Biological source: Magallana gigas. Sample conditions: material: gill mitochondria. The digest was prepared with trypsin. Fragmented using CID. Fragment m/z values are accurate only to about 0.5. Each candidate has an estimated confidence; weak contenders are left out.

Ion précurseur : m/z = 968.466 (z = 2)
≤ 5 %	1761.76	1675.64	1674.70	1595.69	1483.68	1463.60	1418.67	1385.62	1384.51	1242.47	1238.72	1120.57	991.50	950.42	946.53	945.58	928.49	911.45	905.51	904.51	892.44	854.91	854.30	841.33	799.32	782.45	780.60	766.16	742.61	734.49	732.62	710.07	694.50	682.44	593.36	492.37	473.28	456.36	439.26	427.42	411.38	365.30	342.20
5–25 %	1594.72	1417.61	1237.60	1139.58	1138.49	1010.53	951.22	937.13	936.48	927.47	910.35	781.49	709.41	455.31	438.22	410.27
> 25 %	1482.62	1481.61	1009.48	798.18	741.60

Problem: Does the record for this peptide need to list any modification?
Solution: Yes, oxidation on M7 and oxidation on M12.

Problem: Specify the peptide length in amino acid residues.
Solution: 18 residues long.

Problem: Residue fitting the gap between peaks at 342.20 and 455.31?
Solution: Observed 113.11, residue mass 113.08, matched to leucine or isoleucine (L/I).

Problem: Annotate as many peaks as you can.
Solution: 694.50 is y6, 841.33 is y7, 1009.48 is y9, 1138.49 is y10, 1237.60 is y11, 1481.61 is y13, 741.60 is y13^2+, 1594.72 is y14, 798.18 is y14^2+, 342.20 is b4, 455.31 is b5, 927.47 is b9, 1761.76 is b17, 1463.60 is y13-H2O, 438.22 is b5-NH3, 781.49 is b8-NH3, 910.35 is b9-NH3, 439.26 is b5-NH3 isotope, 456.36 is b5 isotope, 782.45 is b8-NH3 isotope, 928.49 is b9 isotope, 1010.53 is y9 isotope, 1139.58 is y10 isotope, 1238.72 is y11 isotope, 1482.62 is y13 isotope, 1595.69 is y14 isotope

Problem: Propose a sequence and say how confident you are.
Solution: GGNILPM[Oxidation]VEPAM[Oxidation]TTTESR [near certain]

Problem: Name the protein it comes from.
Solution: P-type domain-containing protein (A0A8W8P450), residues 820 to 837 (other genes whose proteins hold it: 5).

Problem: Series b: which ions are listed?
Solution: b4, b5, b9 and b17.

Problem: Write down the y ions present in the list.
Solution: y6, y7, y9, y10, y11, y13 and y14.

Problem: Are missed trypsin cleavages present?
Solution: Missed cleavages: none.